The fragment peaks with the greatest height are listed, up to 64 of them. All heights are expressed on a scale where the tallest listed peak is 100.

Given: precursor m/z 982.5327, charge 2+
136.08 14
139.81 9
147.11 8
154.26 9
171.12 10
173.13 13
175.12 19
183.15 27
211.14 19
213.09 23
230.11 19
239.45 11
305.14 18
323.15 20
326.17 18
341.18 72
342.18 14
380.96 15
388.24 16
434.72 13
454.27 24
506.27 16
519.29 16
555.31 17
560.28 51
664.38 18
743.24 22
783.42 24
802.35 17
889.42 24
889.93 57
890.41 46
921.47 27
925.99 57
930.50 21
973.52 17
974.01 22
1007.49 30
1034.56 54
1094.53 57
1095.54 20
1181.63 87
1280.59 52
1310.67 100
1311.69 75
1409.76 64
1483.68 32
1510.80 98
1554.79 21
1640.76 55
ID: LPDKTVEFLQEYIVNR
Estimated confidence: 99%
PTMs: none; Calculated monoisotopic mass: 1963.0415 Da; Mass error: +4.8 ppm; Organism: Homo sapiens; Stretches of unproven order: Q10-E11, Y12-I13, V14-N15
Identified fragments: immonium Y = 136.08; y1 = 175.12; a2 = 183.15; b2 = 211.14; int. PD = 213.09; b3 = 326.17; int. PDK = 341.18; y3 = 388.24; b4 = 454.27; b5 = 555.31; y5 = 664.38; b7 = 783.42; y7 = 921.47; y15²⁺ = 925.99; b8 = 930.50; parent-H2O²⁺ = 973.52; parent-NH3²⁺ = 974.01; y8 = 1034.56; y9 = 1181.63; y10 = 1310.67; y11 = 1409.76; y12 = 1510.80

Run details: The sample derives from Homo sapiens. Sample conditions: treatment: SP1 motif DNA; method: label-free; reduction/alkylation: DTT and iodoacetamide. The proteins were cleaved with trypsin. Fragmented by HCD.